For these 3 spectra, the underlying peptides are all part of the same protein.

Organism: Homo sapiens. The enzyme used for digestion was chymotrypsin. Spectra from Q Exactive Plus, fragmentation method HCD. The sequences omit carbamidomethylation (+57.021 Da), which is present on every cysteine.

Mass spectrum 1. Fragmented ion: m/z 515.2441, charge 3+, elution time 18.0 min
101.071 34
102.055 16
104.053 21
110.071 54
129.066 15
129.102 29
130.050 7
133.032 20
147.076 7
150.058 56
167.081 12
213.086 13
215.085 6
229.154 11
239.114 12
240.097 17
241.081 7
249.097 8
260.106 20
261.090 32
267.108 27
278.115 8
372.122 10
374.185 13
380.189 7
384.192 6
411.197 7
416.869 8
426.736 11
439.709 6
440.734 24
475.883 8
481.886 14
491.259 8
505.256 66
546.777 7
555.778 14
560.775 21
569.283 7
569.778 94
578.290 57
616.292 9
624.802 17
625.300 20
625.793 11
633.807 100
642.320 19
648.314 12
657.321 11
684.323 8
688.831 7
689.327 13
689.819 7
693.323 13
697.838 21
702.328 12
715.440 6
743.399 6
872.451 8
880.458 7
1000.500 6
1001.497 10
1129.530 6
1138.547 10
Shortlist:
#1 HEKRSELEEQQM, 99%
Peak annotations:
y1 +M: 150.058
y2 +Q: 278.115
b2 +HE: 267.108
b6(2+): 384.192
b7 +L: 880.458
b7(2+): 440.734
b8(2+) +E: 505.256
b9 +E: 1138.547
b9(2+): 569.778
b10(2+) +Q: 633.807
b11(2+) +Q: 697.838
y2-18: 260.106
y2-17: 261.090
b2-18: 249.097
b9-18(2+): 560.775
b10-18(2+): 624.802
b11-18(2+): 688.831
b11-17(2+): 689.327
a2: 239.114
immonium Q: 101.071
immonium E: 102.055
immonium M: 104.053
immonium H: 110.071
b10-18(2+)+i: 625.300

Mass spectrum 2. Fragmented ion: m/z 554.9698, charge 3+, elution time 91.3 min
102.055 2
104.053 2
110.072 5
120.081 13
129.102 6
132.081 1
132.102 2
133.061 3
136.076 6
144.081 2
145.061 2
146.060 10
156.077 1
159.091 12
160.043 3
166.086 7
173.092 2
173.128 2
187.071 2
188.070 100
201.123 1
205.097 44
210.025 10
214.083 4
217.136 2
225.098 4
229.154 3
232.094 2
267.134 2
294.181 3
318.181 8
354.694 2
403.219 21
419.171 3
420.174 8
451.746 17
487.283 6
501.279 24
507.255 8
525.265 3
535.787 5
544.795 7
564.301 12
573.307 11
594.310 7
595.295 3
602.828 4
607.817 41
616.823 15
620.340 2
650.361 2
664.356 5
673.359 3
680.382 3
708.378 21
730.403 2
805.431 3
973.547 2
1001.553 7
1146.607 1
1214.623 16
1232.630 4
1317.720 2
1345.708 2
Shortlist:
#1 SHVRDLPPVSGSIIW, 99%
Peak annotations:
y1 +W: 205.097
y2 +I: 318.181
b2 +SH: 225.098
b5 +VRD: 595.295
b6 +L: 708.378
b6(2+): 354.694
b7 +P: 805.431
b7(2+): 403.219
b8(2+) +P: 451.746
b9 +V: 1001.553
b9(2+): 501.279
b10(2+) +S: 544.795
b11(2+) +G: 573.307
b12 +S: 1232.630
b12(2+): 616.823
b13(2+) +I: 673.359
b10-18(2+): 535.787
b11-18(2+): 564.301
b12-18: 1214.623
b12-18(2+): 607.817
b13-18(2+): 664.356
a6: 680.382
internal SG: 145.061
internal SI-28: 173.128
internal SI: 201.123
internal SGS-18: 214.083
internal SGS: 232.094
internal PPV: 294.181
internal PPVSGS: 525.265
immonium H: 110.072
immonium W: 159.091

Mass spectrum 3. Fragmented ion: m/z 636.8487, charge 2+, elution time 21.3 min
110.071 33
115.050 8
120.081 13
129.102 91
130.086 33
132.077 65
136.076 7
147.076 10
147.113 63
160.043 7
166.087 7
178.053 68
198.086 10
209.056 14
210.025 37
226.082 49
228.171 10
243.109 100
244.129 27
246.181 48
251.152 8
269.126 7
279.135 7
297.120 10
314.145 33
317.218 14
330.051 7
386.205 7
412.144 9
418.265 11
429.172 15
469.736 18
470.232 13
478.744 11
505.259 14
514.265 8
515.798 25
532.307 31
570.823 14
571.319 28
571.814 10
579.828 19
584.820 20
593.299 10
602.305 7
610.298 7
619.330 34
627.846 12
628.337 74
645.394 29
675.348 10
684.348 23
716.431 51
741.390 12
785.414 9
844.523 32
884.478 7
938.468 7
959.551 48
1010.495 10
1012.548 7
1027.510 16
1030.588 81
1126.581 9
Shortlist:
#1 NQADKAINTAVK, 99%
Peak annotations:
y1 +K: 147.113
y2 +V: 246.181
y3 +A: 317.218
y4 +T: 418.265
y5 +N: 532.307
y6 +I: 645.394
y7 +A: 716.431
y8 +K: 844.523
y9 +D: 959.551
y10 +A: 1030.588
y10(2+): 515.798
y11(2+) +Q: 579.828
b2 +NQ: 243.109
b3 +A: 314.145
b4 +D: 429.172
b7 +KAI: 741.390
b9(2+) +NT: 478.744
b10 +A: 1027.510
b10(2+): 514.265
b11 +V: 1126.581
y1-18: 129.102
y1-17: 130.086
y2-18: 228.171
y11-18(2+): 570.823
y11-17(2+): 571.319
b2-17: 226.082
b3-17: 297.120
b4-17: 412.144
b6-18: 610.298
b9-18: 938.468
b9-18(2+): 469.736
b9-17(2+): 470.232
b10-17: 1010.495
b10-18(2+): 505.259
p-18(2+): 627.846
p-17(2+): 628.337
internal DK: 244.129
internal ADKA: 386.205

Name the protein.
Cytoplasmic dynein 1 heavy chain 1 (DYNC1H1, Q14204).